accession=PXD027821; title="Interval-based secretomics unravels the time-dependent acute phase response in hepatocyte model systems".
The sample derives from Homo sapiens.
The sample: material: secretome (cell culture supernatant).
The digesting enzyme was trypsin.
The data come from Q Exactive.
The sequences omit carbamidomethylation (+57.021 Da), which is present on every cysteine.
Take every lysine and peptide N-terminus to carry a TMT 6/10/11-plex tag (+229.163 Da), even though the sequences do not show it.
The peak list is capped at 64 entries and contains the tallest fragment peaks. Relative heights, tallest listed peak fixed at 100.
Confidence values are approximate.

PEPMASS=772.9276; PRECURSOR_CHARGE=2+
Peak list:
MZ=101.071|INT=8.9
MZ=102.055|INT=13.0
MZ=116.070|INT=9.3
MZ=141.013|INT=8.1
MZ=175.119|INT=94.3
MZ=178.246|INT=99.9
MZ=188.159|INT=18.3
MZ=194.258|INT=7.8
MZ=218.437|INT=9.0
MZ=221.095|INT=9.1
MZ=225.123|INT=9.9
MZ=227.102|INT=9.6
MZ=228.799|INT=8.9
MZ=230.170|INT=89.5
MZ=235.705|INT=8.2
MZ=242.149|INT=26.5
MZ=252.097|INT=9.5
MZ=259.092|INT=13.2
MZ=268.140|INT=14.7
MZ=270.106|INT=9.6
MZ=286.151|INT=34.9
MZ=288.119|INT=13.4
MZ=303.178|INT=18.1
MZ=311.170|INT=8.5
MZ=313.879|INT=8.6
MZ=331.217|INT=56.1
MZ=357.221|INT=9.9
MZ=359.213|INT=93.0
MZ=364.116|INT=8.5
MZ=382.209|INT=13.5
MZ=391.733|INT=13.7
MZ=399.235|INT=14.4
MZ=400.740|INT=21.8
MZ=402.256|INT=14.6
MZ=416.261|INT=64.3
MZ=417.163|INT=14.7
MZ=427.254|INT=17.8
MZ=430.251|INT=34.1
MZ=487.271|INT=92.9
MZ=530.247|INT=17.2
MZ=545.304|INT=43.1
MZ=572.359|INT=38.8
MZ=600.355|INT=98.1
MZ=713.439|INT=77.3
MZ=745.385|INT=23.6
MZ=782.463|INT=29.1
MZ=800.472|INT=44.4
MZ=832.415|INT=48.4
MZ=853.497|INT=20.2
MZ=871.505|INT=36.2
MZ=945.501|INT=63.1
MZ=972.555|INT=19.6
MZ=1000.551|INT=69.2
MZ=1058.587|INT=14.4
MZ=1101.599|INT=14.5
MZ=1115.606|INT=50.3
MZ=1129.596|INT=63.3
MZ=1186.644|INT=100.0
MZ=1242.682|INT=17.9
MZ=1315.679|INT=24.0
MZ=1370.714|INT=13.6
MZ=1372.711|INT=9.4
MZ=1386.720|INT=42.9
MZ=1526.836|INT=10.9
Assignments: y1 +R 175.119, y2 +Q 303.178, y3 +L 416.261, y4 +E 545.304, y6 +AE 745.385, y7 +S 832.415, y8 +L 945.501, y9 +I 1058.587, y10 +G 1115.606, y11 +A 1186.644, b1 +E 359.213, b2 +A 430.251, b3 +G 487.271, b4 +I 600.355, b5 +L 713.439, b6 +S 800.472, b7 +A 871.505, b8 +E 1000.551, b9 +E 1129.596, b10 +L 1242.682, y2-NH3 286.151, y3-NH3 399.235, b6-H2O 782.463, b7-H2O 853.497, a1 331.217, a2 402.256, a4 572.359, a8 972.555, a9 1101.599, int. LQ 242.149, int. EE 259.092, int. SAE-H2O 270.106, int. SAE 288.119, int. SAEE 417.163, imm Q 101.071, imm E 102.055, tag ion 230.170
Proposed peptide: EAGILSAEELQR, very high, 99%
Mods: only the fixed ones; Elemental formula: C63[13C]4H114N17[15N]O23; Monoisotopic mass: 1543.8409 Da; Explained intensity: 78%; Bonds covered: 11 of 11; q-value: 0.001; Source protein: Plectin (PLEC, Q15149); Protein positions: 2797-2808; Measured neutral mass: 1543.841 Da; Order taken from the database: none